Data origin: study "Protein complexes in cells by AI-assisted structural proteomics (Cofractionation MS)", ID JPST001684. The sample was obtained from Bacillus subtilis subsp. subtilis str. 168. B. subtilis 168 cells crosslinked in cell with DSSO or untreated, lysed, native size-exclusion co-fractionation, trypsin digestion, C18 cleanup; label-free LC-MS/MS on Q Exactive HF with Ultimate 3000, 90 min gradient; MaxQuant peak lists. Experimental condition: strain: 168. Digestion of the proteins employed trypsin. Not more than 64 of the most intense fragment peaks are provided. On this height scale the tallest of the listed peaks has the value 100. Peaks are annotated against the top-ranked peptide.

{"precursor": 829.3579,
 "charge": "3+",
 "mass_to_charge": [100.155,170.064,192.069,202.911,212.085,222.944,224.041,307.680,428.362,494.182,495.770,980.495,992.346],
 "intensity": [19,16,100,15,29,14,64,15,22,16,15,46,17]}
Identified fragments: 980.495 [y8] | 992.346 [b8]
Peptide: YGHNEM(ox)DEPSTTQPM(ox)LYDAVR
Match confidence: 0.60
Precursor neutral mass: 2485.052 Da